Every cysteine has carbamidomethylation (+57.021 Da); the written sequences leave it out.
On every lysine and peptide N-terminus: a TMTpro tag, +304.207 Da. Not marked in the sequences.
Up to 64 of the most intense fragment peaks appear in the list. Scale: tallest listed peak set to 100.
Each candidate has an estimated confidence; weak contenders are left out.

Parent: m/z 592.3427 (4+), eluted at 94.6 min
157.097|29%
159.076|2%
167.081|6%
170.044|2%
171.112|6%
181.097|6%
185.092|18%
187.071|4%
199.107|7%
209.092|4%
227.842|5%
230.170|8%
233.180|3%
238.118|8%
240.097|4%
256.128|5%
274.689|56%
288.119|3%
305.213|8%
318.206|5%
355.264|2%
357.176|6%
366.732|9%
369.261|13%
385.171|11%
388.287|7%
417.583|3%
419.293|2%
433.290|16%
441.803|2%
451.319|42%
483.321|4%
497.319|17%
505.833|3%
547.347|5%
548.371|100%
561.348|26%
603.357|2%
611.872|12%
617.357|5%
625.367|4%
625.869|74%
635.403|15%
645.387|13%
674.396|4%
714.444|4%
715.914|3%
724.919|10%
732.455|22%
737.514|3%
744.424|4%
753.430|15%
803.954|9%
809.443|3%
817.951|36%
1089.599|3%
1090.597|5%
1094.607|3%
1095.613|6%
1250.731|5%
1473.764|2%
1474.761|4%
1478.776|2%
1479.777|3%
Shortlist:
* KQQQEPTGEPSPK: 99%
Mods: only the fixed ones | Matched intensity: 82% | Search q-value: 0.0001 | Source protein: High mobility group protein HMGI-C (HMGA2, P52926) | Taxon: Homo sapiens | Precursor neutral mass: 2365.342 Da | Stretches of unproven order: none
Assigned peaks:
157.097|29% = internal-PS-CO
159.076|2% = internal-TG
167.081|6% = internal-PS-H2O
170.044|2% = ?
171.112|6% = internal-PT-CO
181.097|6% = internal-PT-H2O
185.092|18% = internal-PS
187.071|4% = internal-GE
199.107|7% = internal-PT
209.092|4% = ?
227.842|5% = ?
230.170|8% = ?
233.180|3% = ?
238.118|8% = internal-PTG-H2O
240.097|4% = ?
256.128|5% = internal-PTG
274.689|56% = y2^2
288.119|3% = internal-TGE
305.213|8% = whole tag
318.206|5% = y3^2
355.264|2% = ?
357.176|6% = ?
366.732|9% = y4^2
369.261|13% = b1^2
385.171|11% = internal-EPTG
388.287|7% = ?
417.583|3% = ?
419.293|2% = ?
433.290|16% = b2^2
441.803|2% = ?
451.319|42% = y1
483.321|4% = ?
497.319|17% = b3^2
505.833|3% = ?
547.347|5% = ?
548.371|100% = y2
561.348|26% = b4^2
603.357|2% = ?
611.872|12% = ?
617.357|5% = b5-NH3^2
625.367|4% = ?
625.869|74% = b5^2
635.403|15% = y3
645.387|13% = ?
674.396|4% = b6^2
714.444|4% = y4-H2O
715.914|3% = b7-H2O^2
724.919|10% = b7^2
732.455|22% = y4
737.514|3% = b1
744.424|4% = b8-H2O^2
753.430|15% = b8^2
803.954|9% = ?
809.443|3% = b9-NH3^2
817.951|36% = b9^2
1089.599|3% = ?
1090.597|5% = ?
1094.607|3% = ?
1095.613|6% = ?
1250.731|5% = b5
1473.764|2% = ?
1474.761|4% = ?
1478.776|2% = ?
1479.777|3% = ?

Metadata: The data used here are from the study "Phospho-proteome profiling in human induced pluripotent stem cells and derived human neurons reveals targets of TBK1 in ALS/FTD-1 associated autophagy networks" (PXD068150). This sample is of Homo sapiens origin. The protease used was trypsin. The method of fragmentation was HCD.